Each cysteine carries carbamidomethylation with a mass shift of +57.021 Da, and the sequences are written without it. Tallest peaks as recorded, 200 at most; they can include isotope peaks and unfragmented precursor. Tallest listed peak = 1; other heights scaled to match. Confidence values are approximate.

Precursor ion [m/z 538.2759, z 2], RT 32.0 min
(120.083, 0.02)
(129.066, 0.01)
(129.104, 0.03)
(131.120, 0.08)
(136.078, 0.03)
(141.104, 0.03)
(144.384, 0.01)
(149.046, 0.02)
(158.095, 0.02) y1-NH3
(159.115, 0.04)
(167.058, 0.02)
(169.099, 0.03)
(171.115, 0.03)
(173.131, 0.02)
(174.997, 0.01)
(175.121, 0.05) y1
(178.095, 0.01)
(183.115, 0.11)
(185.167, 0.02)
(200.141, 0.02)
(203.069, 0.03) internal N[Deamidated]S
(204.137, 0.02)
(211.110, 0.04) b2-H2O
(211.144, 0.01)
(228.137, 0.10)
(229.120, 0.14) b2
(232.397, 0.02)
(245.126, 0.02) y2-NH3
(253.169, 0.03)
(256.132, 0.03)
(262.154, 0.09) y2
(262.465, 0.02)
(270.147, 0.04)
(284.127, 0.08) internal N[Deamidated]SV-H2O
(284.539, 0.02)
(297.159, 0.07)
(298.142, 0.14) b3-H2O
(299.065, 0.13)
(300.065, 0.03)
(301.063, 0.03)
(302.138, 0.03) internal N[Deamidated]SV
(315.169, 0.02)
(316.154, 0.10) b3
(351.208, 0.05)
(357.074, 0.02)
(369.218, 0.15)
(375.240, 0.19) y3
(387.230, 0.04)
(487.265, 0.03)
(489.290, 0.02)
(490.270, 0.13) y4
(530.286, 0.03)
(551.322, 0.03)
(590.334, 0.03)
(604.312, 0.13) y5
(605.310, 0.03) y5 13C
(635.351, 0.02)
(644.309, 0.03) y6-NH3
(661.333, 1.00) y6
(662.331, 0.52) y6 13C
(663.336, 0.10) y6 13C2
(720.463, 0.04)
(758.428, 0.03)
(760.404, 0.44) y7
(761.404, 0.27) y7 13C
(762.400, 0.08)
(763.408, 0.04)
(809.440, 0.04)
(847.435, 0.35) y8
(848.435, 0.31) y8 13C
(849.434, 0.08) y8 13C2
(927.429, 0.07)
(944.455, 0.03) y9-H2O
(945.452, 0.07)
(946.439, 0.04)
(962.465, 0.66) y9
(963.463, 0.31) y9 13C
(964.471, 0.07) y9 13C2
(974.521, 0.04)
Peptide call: LN[Deamidated]SVGNDLSR
Match confidence: 0.99
Other contenders: nothing close
Elemental formula: C43H74N14O18
Theoretical neutral mass: 1074.5306 Da
Precursor mass error: +6.2 ppm
Explained intensity: 73%
Cleavages seen: 9 of 9
Protein's organism: Homo sapiens
Precursor neutral mass: 1074.537 Da
Residues whose order the peaks leave open: none

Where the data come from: The sample was taken from Homo sapiens. The sample was digested using trypsin. Note that fragmentation was by HCD.